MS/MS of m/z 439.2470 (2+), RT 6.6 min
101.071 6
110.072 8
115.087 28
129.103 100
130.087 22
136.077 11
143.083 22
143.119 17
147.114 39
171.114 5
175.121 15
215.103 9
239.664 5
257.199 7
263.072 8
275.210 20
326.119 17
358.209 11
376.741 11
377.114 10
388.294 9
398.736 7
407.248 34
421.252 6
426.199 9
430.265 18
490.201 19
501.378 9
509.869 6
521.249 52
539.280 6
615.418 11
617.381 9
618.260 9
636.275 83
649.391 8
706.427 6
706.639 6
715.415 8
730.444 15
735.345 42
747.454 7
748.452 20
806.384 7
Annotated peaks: 147.114 [y_1 +K]; 275.210 [y_2 +K]; 388.294 [y_3 +I]; 501.378 [y_4 +L]; 615.418 [y_5 +N]; 730.444 [y_6 +D]; 263.072 [b_2 +M(+15.99)D]; 377.114 [b_3 +N]; 490.201 [b_4 +L]; 129.103 [y_1-18]; 130.087 [y_1-17]; 257.199 [y_2-18]; 426.199 [b_4-64]; 407.248 [p-64(2+)]
Match: M(+15.99)DNLIKK
Reliability: confident
Modified residues: oxidation on M1 | Monoisotopic mass: 876.4739 Da | Bonds covered: 6 of 6 | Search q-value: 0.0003 | Stretches of unproven order: none

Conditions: The sample originates from Acididesulfobacillus acetoxydans. Experimental condition: strain: DSM 29876; material: cells; medium: anoxic basal medium with glycerol and yeast extract; time: mid-exponential phase; treatment: sulfate as electron acceptor (20 mM sulfate). Digestion: trypsin. Fragmentation: HCD; instrument: Orbitrap Exploris 480.